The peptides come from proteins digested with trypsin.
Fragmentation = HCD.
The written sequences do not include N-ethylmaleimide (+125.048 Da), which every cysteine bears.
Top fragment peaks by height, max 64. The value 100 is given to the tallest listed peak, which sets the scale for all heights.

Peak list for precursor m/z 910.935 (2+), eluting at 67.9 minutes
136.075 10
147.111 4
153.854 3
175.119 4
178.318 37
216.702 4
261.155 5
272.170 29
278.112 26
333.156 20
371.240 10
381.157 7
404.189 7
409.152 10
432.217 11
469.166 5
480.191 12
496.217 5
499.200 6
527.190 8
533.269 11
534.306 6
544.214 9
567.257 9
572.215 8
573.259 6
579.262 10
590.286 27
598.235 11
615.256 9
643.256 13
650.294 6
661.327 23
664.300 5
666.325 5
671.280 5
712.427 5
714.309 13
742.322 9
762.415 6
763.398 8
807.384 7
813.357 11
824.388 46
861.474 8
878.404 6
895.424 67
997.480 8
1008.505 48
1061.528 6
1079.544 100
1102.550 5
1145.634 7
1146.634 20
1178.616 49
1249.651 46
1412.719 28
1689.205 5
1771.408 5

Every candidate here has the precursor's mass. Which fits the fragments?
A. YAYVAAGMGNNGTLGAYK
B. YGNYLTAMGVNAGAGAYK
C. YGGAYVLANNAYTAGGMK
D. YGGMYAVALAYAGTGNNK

Answer: D, YGGMYAVALAYAGTGNNK. Matched b and y ions per candidate: 1 for A, 1 for B, 2 for C and 20 for D.

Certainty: 99%
Peaks accounted for:
m/z 136.075: imm Y
m/z 147.111: y1
m/z 261.155: y2
m/z 278.112: b3
m/z 381.157: a4
m/z 409.152: b4
m/z 432.217: y4
m/z 533.269: y5
m/z 572.215: b5
m/z 573.259: y6-NH3
m/z 590.286: y6
m/z 615.256: a6
m/z 643.256: b6
m/z 661.327: y7
m/z 742.322: b7
m/z 813.357: b8
m/z 824.388: y8
m/z 878.404: y9-NH3
m/z 895.424: y9
m/z 997.480: b10
m/z 1008.505: y10
m/z 1061.528: y11-H2O
m/z 1079.544: y11
m/z 1178.616: y12
m/z 1249.651: y13
m/z 1412.719: y14